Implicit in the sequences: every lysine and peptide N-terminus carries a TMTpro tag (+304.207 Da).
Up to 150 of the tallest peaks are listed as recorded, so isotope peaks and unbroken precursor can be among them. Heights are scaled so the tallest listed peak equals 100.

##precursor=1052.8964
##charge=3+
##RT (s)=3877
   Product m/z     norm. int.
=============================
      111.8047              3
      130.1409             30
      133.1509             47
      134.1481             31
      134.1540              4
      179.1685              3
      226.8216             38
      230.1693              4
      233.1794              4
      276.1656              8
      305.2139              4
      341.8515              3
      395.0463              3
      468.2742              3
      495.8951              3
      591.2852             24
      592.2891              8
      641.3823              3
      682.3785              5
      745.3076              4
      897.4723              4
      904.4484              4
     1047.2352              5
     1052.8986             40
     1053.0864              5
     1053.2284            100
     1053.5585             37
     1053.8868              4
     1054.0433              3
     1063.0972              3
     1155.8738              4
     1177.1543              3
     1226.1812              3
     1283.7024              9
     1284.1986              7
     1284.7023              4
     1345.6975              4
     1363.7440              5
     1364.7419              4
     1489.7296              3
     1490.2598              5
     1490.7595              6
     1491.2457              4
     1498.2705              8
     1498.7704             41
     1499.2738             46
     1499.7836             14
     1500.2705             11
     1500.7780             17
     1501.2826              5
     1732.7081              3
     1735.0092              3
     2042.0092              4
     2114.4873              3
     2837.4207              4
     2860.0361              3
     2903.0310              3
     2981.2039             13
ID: YGYQKDQAEKEVVDWETR, probability 90%
Mass error: -1.1 ppm
Intensity explained: 57%
Cleavages seen: 6 of 17
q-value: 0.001
Precursor neutral mass: 3155.667 Da
Residues the ladder does not order: G2-D6, Q7-E11, W15-E16, T17-R18
What each peak is:
y2 276.1656
y4 591.2852
y7 904.4484
y12 2+ 897.4723
b1 468.2742
b6 1363.7440
b6 2+ 682.3785
b13 2+ 1226.1812
b14 2+ 1283.7024
prec 3+ 1052.8986
intact tag 305.2139
reporter 130.1409
reporter 133.1509
reporter 134.1481
reporter 134.1540
y4 isotope 592.2891
prec 3+ isotope 1053.2284
prec 3+ 2nd isotope 1053.5585
prec 3+ 3rd isotope 1053.8868
b14 2+ isotope 1284.1986
b14 2+ 2nd isotope 1284.7023
b6 isotope 1364.7419

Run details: Digest: trypsin. Run on Orbitrap Fusion Lumos.